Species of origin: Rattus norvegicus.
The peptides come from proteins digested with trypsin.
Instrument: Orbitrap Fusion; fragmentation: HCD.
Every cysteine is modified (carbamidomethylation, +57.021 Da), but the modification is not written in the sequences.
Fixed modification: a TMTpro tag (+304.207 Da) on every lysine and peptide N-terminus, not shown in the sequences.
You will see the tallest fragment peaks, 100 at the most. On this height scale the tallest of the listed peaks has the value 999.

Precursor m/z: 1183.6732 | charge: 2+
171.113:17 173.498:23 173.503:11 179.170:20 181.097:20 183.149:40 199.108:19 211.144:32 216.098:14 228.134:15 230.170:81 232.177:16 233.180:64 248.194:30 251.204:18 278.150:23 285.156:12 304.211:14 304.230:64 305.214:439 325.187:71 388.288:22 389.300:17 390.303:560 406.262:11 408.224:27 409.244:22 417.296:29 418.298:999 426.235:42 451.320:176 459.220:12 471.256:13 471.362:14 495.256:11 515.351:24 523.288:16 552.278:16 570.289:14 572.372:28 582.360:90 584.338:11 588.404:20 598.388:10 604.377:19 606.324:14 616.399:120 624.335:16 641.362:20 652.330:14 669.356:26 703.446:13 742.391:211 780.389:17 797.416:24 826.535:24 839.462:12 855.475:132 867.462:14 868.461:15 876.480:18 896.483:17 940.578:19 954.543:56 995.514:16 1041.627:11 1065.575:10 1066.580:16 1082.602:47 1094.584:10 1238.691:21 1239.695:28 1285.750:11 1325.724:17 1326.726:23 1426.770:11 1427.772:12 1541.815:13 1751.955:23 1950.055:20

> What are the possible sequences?
IPTPLNTSGVQVICMK (confidence 99%)

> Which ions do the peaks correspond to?
y1 451.320 | y2 582.360 | y3 742.391 | y4 855.475 | y5 954.543 | y6 1082.602 | y8 1238.691 | y9 1325.724 | y10 1426.770 | b1 418.298 | b2 515.351 | b3 616.399 | b5 826.535 | b6 940.578 | b7 1041.627 | y6-17 1065.575 | y13-17^2 867.462 | b3-18 598.388 | a1 390.303 | a3 588.404 | int(PT-28) 171.113 | int(PT-18) 181.097 | int(PL-28) 183.149 | int(PT) 199.108 | int(PL) 211.144 | int(NT) 216.098 | int(LN) 228.134 | int(GVQ) 285.156 | int(PLN) 325.187 | int(PTPL) 409.244 | int(TPLN) 426.235 | int(PTPLN) 523.288 | int(PLNTSG) 570.289 | int(PTPLNT) 624.335 | cleaved tag 305.214 | y8 isotope 1239.695 | y9 isotope 1326.726 | y10 isotope 1427.772

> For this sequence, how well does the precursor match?
The mass error is -1.7 ppm, as the calculated m/z is 1183.6752.

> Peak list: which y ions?
y1, y2, y3, y4, y5, y6, y8, y9 and y10.

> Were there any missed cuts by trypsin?
Zero.

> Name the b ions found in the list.
b1, b2, b3, b5, b6 and b7.